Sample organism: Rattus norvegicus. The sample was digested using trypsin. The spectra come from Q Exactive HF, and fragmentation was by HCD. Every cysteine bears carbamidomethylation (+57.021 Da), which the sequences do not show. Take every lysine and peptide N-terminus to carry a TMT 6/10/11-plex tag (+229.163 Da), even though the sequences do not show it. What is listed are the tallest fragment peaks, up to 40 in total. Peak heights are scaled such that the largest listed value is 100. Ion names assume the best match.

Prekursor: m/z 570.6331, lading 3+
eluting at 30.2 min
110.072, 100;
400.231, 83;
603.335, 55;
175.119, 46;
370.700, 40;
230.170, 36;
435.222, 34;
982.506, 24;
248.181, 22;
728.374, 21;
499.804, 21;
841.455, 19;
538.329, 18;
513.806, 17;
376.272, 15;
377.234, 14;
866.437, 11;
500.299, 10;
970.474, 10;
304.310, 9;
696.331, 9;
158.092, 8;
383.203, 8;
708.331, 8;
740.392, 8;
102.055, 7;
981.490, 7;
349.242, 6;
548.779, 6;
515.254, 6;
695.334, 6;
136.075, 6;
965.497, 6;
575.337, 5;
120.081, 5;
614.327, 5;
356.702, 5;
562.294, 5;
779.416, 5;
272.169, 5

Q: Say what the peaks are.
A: Imm-E = 102.055, Imm-H = 110.072, Imm-F = 120.081, y1-17 = 158.092, y1 = 175.119, whole tag = 230.170, a1 = 349.242, b4^2+ = 370.700, b1 = 377.234, y3-17 = 383.203, y3 = 400.231, b5^2+ = 435.222, y4 = 515.254, b7^2+ = 548.779, a3 = 575.337, b3 = 603.335, y5 = 614.327, y6 = 728.374, b4 = 740.392, y7 = 841.455

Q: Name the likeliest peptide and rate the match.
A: FPEHELNVDPQR [very high, 99%]